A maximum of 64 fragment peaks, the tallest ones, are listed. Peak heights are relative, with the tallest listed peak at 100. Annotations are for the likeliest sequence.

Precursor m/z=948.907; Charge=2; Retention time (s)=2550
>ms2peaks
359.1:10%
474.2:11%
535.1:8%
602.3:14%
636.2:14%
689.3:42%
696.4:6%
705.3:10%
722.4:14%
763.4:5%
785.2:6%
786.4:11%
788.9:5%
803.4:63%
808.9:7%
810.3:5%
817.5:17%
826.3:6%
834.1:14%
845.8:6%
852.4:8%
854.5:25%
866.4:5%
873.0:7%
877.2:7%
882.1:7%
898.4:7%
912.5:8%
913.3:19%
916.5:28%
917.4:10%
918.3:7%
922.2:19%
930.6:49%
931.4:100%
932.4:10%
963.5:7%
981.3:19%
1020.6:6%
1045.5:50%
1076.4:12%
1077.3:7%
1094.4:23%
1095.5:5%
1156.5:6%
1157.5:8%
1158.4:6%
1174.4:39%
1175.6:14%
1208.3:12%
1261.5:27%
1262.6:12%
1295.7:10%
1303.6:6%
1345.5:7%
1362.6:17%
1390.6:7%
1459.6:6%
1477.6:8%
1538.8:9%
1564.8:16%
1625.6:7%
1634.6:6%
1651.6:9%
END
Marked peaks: 803.4 [y7] | 1045.5 [y9] | 689.3 [y6] | 1174.4 [y10] | 916.5 [y8] | 1261.5 [y11] | 1094.4 [b10] | 981.3 [b9] | 1362.6 [y12] | 817.5 [y15-H2O^2] | 1564.8 [y14] | 602.3 [y5] | 636.2 [b6] | 1208.3 [b11] | 1262.6 [y11+i] | 1076.4 [b10-H2O] | 474.2 [y4] | 786.4 [y7-NH3] | 359.1 [y3] | 705.3 [b7-H2O] | 917.4 [y8+i] | 1651.6 [y15] | 1477.6 [y13] | 852.4 [b8] | 1157.5 [y10-NH3] | 535.1 [b5] | 1077.3 [b10-H2O+i] | 963.5 [b9-H2O] | 1345.5 [y12-NH3] | 898.4 [y8-H2O] | 1625.6 [b15] | 1156.5 [y10-H2O] | 826.3 [y15^2] | 1158.4 [y10-NH3+i] | 1634.6 [y15-NH3] | 1459.6 [y13-H2O] | 1095.5 [b10+i]
Hits:
1. (cam)-STSSDTSEELNSQDSPR (more likely than not, 80%)
Observed mass: 1895.799 Da

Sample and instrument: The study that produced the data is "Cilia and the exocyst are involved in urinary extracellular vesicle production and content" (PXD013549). Sample origin: Canis lupus familiaris. Sample details: strain: MDCK; material: extracellular vesicles from conditioned medium; medium: MEM with 5% exosome-depleted FBS; extract: ultracentrifugation pellet, tryptic digest. Digest: trypsin. Which instrument? LTQ Orbitrap Elite. Fragments were measured at unit resolution, so match them within 0.5 m/z.